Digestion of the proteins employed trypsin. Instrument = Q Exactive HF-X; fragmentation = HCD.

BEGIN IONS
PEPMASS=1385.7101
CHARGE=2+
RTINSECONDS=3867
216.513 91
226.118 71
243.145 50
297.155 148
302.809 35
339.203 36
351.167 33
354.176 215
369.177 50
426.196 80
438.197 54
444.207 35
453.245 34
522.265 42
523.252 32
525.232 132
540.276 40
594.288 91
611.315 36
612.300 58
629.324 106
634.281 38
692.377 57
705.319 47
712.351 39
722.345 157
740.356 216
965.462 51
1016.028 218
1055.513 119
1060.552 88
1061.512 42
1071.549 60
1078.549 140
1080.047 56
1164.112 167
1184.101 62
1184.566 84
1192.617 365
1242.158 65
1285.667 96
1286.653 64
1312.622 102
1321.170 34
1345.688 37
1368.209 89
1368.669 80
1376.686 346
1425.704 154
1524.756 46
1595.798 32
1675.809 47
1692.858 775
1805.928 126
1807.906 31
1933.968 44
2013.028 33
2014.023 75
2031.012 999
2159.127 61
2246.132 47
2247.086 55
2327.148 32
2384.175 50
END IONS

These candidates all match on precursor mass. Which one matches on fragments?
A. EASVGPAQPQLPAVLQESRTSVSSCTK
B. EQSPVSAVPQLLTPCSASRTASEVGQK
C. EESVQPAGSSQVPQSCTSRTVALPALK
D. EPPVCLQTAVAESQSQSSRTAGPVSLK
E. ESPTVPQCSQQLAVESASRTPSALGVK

It's A: EASVGPAQPQLPAVLQESRTSVSSCTK.

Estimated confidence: secure
Ions assigned: 1692.858 (y16), 1192.617 (y23^2), 1376.686 (parent-18^2), 1016.028 (y19^2), 740.356 (b8), 354.176 (int. QPQ), 1164.112 (y22^2), 722.345 (b8-18), 1425.704 (y13), 297.155 (int. PAQ), 1078.549 (b11), 525.232 (y5), 1805.928 (y17), 1055.513 (y10), 1312.622 (y12), 1285.667 (y25^2), 594.288 (b7-18), 1060.552 (b11-18), 1184.566 (y11), 426.196 (b5-18), 2014.023 (y19-17), 226.118 (int. QP), 1242.158 (y24^2), 1184.101 (y23-17^2), 2159.127 (y20), 1071.549 (y20-17^2), 612.300 (b7), 1080.047 (y20^2), 438.197 (y4), 965.462 (b10), 369.177 (b4-18), 1675.809 (y16-17), 1524.756 (y14), 1933.968 (y18), 1061.512 (b11-17), 522.265 (int. PAQPQ), 1345.688 (b14), 339.203 (int. PQL), 444.207 (b5), 1321.170 (y26^2), 351.167 (y3), 2013.028 (y19-18), 1595.798 (y15), 523.252 (b6-18)